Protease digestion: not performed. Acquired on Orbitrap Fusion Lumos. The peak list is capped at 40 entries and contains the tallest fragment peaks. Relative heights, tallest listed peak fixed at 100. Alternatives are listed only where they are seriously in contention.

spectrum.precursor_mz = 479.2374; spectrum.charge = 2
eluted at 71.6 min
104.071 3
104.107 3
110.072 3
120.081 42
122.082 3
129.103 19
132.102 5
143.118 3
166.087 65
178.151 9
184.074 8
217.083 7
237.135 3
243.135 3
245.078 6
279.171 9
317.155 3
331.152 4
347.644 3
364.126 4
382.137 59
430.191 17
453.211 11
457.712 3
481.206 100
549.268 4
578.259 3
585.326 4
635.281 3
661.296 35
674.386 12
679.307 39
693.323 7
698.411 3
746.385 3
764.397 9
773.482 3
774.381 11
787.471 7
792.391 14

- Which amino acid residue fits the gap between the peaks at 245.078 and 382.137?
  Peak-to-peak difference 137.059; matches histidine (H), residue mass 137.059.

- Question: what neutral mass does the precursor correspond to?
  (m/z − 1.00728) × 2 = 956.460 Da.

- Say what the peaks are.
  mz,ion
166.09,y1 +F
279.17,y2 +L
245.08,b2 +DE
382.14,b3 +H
481.21,b4 +V
578.26,b5 +P
679.31,b6 +T
792.39,b7 +L
364.13,b3-H2O
661.30,b6-H2O
331.15,b6-H2O^2
774.38,b7-H2O
217.08,a2
453.21,a4
764.40,a7
237.14,HV internal
110.07,H immonium
120.08,F immonium

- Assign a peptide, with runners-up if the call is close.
  1) DEHVPTLF | 0.99

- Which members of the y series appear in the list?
  y1 and y2.

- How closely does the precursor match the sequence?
  Calculation gives m/z 479.2374, hence an error of -0.1 ppm.

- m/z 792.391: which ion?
  m/z 792.391 is labelled b7, which refers to the first 7 residues (DEHVPTL), charge 1+.